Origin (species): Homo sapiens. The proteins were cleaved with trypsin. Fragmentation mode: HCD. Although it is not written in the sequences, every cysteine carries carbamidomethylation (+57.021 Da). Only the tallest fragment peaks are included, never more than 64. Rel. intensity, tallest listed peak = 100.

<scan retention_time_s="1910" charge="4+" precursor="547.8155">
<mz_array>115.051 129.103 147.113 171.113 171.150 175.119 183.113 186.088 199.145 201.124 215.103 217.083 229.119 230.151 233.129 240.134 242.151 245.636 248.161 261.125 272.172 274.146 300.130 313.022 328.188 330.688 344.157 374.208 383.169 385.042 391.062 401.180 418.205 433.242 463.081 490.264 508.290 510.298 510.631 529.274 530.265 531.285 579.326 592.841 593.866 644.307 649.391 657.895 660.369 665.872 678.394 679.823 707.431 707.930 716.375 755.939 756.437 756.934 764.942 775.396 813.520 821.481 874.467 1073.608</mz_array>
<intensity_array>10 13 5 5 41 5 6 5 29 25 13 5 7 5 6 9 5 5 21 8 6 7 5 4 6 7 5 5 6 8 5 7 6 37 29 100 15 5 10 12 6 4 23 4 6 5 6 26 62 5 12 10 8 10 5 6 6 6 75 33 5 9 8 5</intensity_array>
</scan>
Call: VVEKKTKPYIQVDIGGGQTK (prob. 99%)
Mods: none | Chemical formula: C98H166N26O30 | Calculated mass: 2187.2263 Da | Mass error: +3.0 ppm | Matched intensity: 76% | Bond coverage: 12 of 19 | Order not shown by the fragments: K4-K7, P8-I10, G17-Q18
Annotated peaks:
int GG 115.05
y1-H2O 129.10
y1 147.11
int IG 171.11
a2 171.15
int GQ 186.09
b2 199.15
int VE-CO 201.12
int VD 215.10
int VE 229.12
y2-H2O 230.15
int PY-CO 233.13
int IQ 242.15
y5^2 245.64
y2 248.16
int PY 261.13
y6^2 274.15
int GGGQ 300.13
b3 328.19
y7^2 330.69
int GGQT 344.16
int PYI 374.21
y4 433.24
y5 490.26
b13^3 510.30
y6-H2O 529.27
b10^2 593.87
b11^2 657.90
y7 660.37
b12^2 707.43
b12^2 M+1 707.93
b13-H2O^2 755.94
b13-NH3^2 756.44
b13-NH3^2 M+1 756.93
b13^2 764.94
y8 775.40
b7 813.52
b14^2 821.48
y9 874.47